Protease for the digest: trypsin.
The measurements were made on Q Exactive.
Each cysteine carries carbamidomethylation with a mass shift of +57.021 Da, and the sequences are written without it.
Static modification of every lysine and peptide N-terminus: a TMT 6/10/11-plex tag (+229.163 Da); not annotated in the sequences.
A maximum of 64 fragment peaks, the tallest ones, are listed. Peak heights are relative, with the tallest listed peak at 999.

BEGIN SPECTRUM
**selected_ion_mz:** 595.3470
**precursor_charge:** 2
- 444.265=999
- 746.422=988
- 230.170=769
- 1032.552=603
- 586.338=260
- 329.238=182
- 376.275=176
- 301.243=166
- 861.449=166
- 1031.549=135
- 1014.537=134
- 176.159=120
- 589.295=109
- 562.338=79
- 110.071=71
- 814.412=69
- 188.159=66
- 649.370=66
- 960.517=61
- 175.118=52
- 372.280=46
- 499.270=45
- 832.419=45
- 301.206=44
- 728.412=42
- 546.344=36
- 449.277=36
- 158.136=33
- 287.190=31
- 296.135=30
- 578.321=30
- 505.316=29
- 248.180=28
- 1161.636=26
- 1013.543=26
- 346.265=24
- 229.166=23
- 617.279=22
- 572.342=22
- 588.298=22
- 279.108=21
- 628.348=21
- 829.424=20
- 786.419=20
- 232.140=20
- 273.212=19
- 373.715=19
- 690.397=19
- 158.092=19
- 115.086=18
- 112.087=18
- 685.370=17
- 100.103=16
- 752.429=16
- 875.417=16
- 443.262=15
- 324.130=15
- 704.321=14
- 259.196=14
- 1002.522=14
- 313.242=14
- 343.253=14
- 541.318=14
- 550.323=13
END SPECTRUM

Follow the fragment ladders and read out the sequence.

At charge 2+, a precursor m/z of 595.3470 gives a neutral mass of 1188.679 Da.

y ladder as read from the C-terminus, with water plus a proton (19.018) as the base:
y1 376.275: +357.257 = K(+229.16)
y2 505.316: +129.041 = E
y3 562.338: +57.022 = G
y4 649.370: +87.032 = S
y5 746.422: +97.052 = P
y6 861.449: +115.027 = D
The last y ion falls 328.24 short of MH+, which corresponds to V with the terminal +229.16

b ions read from the N-terminal end; the starting point is a proton (1.007):
b1 329.238: +328.231 = V with the terminal +229.16
b2 444.265: +115.027 = D
b3 541.318: +97.053 = P
b4 628.348: +87.030 = S
b5 685.370: +57.022 = G
b6 814.412: +129.042 = E
What remains between the final b ion and the whole peptide (MH+, less water)? 357.26 = K(+229.16)

The peptide VDPSGEK is the match, with a theoretical mass of 1188.676 Da.

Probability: 99%
Labelled peaks: 376.28 y1; 505.32 y2; 562.34 y3; 649.37 y4; 746.42 y5; 373.72 y5^2; 861.45 y6; 329.24 b1; 444.27 b2; 541.32 b3; 628.35 b4; 685.37 b5; 814.41 b6; 728.41 y5-H2O; 301.24 a1; 786.42 a6; 586.34 prec-H2O^2; 230.17 cleaved tag